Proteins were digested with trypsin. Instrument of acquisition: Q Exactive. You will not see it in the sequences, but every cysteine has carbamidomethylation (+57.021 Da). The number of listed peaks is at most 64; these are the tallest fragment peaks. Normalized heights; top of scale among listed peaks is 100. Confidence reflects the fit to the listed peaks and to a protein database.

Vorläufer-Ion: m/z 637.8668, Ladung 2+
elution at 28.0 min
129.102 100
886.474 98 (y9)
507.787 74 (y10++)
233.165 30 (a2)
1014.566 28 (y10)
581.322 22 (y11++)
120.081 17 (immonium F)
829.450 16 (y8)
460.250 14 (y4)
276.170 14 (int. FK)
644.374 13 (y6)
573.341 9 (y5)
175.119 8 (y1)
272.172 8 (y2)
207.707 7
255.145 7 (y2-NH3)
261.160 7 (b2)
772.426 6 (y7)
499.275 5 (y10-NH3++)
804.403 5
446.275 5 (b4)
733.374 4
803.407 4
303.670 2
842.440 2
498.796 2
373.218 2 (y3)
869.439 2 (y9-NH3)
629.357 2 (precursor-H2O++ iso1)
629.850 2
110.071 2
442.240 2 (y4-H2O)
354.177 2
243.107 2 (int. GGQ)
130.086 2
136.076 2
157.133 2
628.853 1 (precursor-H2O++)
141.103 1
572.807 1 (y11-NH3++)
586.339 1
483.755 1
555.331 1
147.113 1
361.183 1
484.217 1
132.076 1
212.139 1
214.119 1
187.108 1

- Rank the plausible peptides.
  LFKGGQAISTPR - confident

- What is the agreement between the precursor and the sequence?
  That is an error of +3.7 ppm, since the calculated m/z is 637.8644.

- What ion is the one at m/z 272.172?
  Ion y2 is the peak at m/z 272.172: the last 2 residues (PR), charge 1+.

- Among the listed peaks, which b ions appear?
  b2 and b4.

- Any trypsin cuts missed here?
  The peptide has 1, after K3.